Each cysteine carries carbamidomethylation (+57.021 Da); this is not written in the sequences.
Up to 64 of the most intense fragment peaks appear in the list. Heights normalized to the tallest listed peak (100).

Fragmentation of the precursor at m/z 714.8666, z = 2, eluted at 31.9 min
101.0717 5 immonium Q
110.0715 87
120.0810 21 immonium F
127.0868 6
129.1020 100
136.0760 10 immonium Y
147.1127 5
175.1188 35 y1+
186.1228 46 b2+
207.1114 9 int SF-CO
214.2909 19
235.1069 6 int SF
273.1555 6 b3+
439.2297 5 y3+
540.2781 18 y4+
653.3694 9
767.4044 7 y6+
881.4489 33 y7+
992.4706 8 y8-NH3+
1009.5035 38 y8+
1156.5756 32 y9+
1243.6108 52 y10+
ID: GKSFQNNLTTYR
Certainty: confident
PTMs: none | Molecular formula: C62H97N19O20 | Theoretical neutral mass: 1427.7157 Da | Error: +2.0 ppm | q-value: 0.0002 | Precursor neutral mass: 1427.719 Da | Order taken from the database: G1-K2, N7-L8, T10-Y11

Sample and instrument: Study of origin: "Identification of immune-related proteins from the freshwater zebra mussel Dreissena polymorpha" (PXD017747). Origin (species): Dreissena polymorpha. Cleaved with trypsin. The instrument used was Q Exactive HF.